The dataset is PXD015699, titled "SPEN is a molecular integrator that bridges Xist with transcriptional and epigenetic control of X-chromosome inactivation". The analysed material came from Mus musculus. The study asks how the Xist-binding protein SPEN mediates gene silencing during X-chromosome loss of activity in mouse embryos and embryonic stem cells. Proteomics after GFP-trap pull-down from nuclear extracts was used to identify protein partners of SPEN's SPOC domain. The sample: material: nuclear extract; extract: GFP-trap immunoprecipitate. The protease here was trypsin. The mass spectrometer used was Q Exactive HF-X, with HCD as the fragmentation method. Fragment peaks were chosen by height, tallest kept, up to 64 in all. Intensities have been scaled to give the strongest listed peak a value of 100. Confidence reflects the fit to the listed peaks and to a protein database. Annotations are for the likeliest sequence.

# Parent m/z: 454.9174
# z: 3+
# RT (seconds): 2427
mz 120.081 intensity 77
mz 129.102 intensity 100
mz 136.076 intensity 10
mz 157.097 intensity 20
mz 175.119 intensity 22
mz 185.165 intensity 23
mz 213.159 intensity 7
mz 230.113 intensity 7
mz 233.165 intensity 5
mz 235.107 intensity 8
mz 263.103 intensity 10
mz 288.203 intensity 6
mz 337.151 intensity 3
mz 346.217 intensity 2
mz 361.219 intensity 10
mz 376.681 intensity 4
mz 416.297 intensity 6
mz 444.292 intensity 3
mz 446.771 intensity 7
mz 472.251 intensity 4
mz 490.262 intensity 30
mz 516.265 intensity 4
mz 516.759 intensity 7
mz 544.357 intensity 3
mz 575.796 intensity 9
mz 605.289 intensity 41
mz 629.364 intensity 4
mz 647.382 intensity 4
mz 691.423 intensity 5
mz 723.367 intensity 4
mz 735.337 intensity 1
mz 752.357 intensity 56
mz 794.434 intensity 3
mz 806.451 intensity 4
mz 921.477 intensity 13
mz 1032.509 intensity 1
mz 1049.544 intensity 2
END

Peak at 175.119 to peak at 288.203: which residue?
With a residue mass of 113.084, leucine or isoleucine (L/I) matches the gap of 113.084.

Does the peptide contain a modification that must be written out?
No reportable modification.

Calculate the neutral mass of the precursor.
First m/z − 1.00728, then × 3: 1361.730 Da.

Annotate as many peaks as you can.
175.12	y1
288.20	y2
416.30	y3
544.36	y4
691.42	y5
346.22	y5²⁺
806.45	y6
921.48	y7
1049.54	y8
575.80	y9²⁺
213.16	b2
1032.51	y8-NH3
516.27	y8-H2O²⁺
516.76	y8-NH3²⁺
185.17	a2
120.08	immonium F

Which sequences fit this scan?
VLTQDDFQKIR (99%)
Likely interfering peptide: GVFDESVR (2+), giving b2 157.10, y3 361.22, y4 490.26, y5 605.29, y6 752.36